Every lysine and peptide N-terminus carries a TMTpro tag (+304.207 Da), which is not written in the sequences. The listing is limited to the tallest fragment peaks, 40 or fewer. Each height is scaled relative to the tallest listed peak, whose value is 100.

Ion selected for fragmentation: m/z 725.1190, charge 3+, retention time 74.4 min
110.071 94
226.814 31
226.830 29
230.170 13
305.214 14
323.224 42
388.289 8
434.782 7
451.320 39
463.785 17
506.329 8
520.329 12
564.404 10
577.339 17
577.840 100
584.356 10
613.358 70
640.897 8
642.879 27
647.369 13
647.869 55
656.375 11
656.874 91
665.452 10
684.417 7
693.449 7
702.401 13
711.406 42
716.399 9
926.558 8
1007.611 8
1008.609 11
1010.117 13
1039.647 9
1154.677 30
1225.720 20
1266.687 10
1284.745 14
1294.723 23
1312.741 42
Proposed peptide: MKPTTISLLQ(deam)K
Estimated confidence: 80%
Close rivals: none
Measured neutral mass: 2172.335 Da
Peak annotations:
m/z 305.21: tag ion
m/z 434.78: b2++
m/z 451.32: y1
m/z 584.36: b5++
m/z 640.90: b6++
m/z 684.42: b7++
m/z 693.45: y3

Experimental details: Digest: trypsin. Note that the instrument was Orbitrap Fusion Lumos.